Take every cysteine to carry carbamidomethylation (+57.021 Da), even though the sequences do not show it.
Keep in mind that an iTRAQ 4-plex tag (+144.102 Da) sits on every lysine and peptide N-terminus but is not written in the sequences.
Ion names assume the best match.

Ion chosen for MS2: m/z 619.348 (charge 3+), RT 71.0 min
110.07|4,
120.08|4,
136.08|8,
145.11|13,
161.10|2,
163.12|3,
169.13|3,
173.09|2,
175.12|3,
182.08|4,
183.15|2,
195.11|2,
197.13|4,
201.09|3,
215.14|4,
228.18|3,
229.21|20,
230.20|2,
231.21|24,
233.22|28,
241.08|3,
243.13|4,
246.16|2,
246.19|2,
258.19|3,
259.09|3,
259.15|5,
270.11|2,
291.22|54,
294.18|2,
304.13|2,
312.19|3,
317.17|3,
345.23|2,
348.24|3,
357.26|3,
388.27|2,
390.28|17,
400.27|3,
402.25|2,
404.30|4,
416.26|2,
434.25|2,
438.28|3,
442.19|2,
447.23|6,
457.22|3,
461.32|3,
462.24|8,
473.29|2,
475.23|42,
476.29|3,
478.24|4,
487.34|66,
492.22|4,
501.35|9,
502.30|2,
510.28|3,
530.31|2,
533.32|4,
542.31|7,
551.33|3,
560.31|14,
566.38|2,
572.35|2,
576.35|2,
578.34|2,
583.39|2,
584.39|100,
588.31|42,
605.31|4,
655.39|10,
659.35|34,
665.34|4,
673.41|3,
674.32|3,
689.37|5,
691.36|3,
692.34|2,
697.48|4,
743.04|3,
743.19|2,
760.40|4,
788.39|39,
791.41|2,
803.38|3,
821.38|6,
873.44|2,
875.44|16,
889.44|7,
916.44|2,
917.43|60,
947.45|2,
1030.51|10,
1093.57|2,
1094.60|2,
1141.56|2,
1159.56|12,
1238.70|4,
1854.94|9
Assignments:
291.22,y1
390.28,y2
487.34,y3
584.39,y4
697.48,y5
259.15,b1
475.23,b3
588.31,b4
659.35,b5
788.39,b6
917.43,b7
1030.51,b8
1159.56,b9
566.38,y4-H2O
457.22,b3-H2O
447.23,a3
560.31,a4
889.44,a7
169.13,int PV-CO
173.09,int AE-CO
195.11,int PP
197.13,int PV
201.09,int AE
215.14,int EI-CO
241.08,int EE-H2O
243.13,int EI
259.09,int EE
294.18,int PPV
145.11,tag ion
Match: NSEIAEELELPPVK (prob. 0.99)
Chemical formula: C77[13C]6H138N18[15N]2O27 | Monoisotopic mass: 1855.0182 Da | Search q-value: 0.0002 | Measured neutral mass: 1855.022 Da | Order not shown by the fragments: S2-E3

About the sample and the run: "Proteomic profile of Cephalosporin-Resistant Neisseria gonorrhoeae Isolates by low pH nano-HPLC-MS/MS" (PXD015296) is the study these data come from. Species of origin: Neisseria gonorrhoeae. The sample: material: cells; medium: GC agar; time: 20 h growth; extract: whole-cell lysate, tryptic peptides; itraq channels: reference strain ATCC 49226 (114) and three cephalosporin-resistant clinical isolates (115, 116, 117). The digesting enzyme was trypsin. Acquisition instrument: Q Exactive.